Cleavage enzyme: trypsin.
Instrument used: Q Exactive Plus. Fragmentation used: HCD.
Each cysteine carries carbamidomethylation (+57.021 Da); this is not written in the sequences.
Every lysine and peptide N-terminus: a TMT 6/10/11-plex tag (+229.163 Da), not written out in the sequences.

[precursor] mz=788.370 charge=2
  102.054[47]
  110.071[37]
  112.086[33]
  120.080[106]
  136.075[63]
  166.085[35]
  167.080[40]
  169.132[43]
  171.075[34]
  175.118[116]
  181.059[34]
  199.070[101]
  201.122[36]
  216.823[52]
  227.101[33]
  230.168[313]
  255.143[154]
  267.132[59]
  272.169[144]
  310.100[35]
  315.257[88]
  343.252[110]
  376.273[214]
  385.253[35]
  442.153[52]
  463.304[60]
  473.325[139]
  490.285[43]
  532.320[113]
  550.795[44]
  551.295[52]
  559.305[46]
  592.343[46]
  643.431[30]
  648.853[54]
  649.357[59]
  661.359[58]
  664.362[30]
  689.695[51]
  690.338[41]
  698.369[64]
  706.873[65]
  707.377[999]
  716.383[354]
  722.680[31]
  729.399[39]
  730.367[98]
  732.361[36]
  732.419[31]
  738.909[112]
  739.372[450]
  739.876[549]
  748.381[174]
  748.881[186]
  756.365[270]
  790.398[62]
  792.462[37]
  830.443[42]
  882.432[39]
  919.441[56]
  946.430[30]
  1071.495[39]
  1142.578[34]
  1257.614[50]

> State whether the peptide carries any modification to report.
Yes, it is modified: oxidation on M2 and phosphorylation on S3.

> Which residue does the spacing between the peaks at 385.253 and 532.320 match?
A difference of 147.067 is observed; it matches phenylalanine (F), residue mass 147.068.

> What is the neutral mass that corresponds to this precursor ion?
1574.725 Da, i.e. (m/z − 1.00728) × 2.

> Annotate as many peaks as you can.
| m/z | ion |
|---|---|
| 102.054 | imm. E |
| 112.086 | imm. R-NH3 |
| 120.080 | imm. F |
| 175.118 | y1 |
| 230.168 | whole tag |
| 255.143 | y2-NH3 |
| 272.169 | y2 |
| 315.257 | a1 |
| 343.252 | b1 |
| 385.253 | y3 |
| 490.285 | b2 |
| 532.320 | y4 |
| 559.305 | b3-H3PO4 |
| 661.359 | y5 |
| 739.372 | prec-H3PO4++ |
| 739.876 | prec-H3PO4++ 13C |
| 756.365 | prec-CH4SO++ |
| 790.398 | y6 |
| 919.441 | y7 |
| 946.430 | b6-H3PO4 |

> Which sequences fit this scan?
- LM(+15.99)S(+79.97)EEEFLPR, confident, 99%

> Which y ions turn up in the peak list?
y1, y2, y3, y4, y5, y6 and y7.